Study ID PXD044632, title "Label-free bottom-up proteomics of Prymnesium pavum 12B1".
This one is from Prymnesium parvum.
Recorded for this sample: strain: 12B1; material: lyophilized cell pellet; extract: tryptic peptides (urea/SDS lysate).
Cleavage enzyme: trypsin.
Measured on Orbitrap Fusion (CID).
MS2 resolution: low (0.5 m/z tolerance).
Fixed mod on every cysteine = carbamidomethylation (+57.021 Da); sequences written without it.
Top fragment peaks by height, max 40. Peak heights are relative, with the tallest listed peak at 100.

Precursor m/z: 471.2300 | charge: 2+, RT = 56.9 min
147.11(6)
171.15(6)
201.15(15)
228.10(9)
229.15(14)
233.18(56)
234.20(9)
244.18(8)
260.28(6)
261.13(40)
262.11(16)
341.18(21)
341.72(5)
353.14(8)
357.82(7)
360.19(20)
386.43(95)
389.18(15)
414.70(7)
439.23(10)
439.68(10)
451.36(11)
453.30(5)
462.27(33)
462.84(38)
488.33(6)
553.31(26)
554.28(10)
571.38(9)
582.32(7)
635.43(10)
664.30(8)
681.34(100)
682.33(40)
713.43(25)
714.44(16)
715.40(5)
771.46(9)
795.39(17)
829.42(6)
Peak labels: y1 +K (147.11) | y4 +QM[+15.9949]M (553.31) | y5 +Q (681.34) | y5++ (341.18) | b2 +FL (261.13) | b3 +Q (389.18) | b6 +QM[+15.9949]M (795.39) | y2-H2O (260.28) | b2-NH3 (244.18) | a2 (233.18) | precursor-H2O++ (462.27) | y4 iso1 (554.28) | y5 iso1 (682.33)
Candidates: {"FLQQM[+15.9949]MK": "45%", "FLQQMM[+15.9949]K": "30%"}
The peaks do not settle the modification site.